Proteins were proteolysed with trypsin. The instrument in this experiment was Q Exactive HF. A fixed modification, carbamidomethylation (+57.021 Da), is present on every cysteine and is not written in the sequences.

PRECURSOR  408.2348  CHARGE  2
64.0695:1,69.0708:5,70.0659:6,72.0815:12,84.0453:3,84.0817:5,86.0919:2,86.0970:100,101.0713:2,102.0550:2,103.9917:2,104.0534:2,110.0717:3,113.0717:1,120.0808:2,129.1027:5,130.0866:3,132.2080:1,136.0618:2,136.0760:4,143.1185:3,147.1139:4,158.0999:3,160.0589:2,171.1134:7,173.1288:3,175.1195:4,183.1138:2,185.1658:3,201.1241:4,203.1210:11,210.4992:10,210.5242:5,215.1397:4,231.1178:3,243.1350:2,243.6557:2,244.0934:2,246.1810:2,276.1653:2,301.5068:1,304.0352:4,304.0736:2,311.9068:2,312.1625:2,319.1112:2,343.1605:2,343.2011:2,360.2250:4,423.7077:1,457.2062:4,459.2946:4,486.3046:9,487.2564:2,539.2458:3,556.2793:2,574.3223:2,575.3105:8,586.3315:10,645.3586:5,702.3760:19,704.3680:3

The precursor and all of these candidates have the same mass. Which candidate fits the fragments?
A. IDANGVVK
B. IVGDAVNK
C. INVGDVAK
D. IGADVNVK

D; IGADVNVK. Matched b and y ions: 3 for A, 3 for B, 2 for C and 8 for D.

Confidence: very strong
Fragment assignments:
mz,ion
86.0970,imm(L/I)
702.3760,y7
72.0815,imm(V)
171.1134,b2
129.1027,y1-H2O
84.0817,imm(K-NH3)
645.3586,y6
459.2946,y4
147.1139,y1
360.2250,y3
143.1185,a2
130.0866,y1-NH3
244.0934,int GAD
574.3223,y5
246.1810,y2
343.1605,int GADV
343.2011,y3-NH3